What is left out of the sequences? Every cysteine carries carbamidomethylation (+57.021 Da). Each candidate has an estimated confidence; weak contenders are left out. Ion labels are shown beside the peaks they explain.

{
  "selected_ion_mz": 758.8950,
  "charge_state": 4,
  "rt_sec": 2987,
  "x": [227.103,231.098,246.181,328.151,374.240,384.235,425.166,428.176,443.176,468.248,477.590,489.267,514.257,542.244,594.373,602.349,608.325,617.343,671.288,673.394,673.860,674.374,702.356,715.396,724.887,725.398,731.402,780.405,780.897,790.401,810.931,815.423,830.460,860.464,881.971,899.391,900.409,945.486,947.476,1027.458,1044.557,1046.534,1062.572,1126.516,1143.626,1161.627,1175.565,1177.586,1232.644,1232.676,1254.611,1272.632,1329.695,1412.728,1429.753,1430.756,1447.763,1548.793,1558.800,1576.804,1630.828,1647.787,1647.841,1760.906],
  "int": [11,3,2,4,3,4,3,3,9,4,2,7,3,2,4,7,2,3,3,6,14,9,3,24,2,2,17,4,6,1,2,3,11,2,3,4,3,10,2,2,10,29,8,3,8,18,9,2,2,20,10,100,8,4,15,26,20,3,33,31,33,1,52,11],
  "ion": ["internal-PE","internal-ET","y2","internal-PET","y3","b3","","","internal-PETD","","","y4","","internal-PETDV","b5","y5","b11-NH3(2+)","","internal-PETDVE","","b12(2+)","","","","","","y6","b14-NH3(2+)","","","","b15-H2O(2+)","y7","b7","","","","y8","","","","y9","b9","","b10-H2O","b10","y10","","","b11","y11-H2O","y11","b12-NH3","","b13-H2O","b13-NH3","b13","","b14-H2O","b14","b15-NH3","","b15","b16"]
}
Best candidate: QRVPLHETTVANTEALPETDVELDQVK
Est. probability: 0.98
PTMs: none
Elemental formula: C130H214N36O47
Precursor error: +1.5 ppm
Backbone bonds with an ion: 20 of 26
Taxon: Sordaria macrospora

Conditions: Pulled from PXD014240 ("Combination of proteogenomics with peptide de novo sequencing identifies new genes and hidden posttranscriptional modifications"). Source organism: Sordaria macrospora. Mycelium ground in liquid nitrogen, buffer extraction, ethanol precipitation, trypsin or GluC digestion; fractionated peptides on Ultimate 3000 nanoLC with Q Exactive HF, or unfractionated on Orbitrap Fusion Lumos for label-free quantification and PRM; PEAKS searches. The proteins underwent trypsin digestion.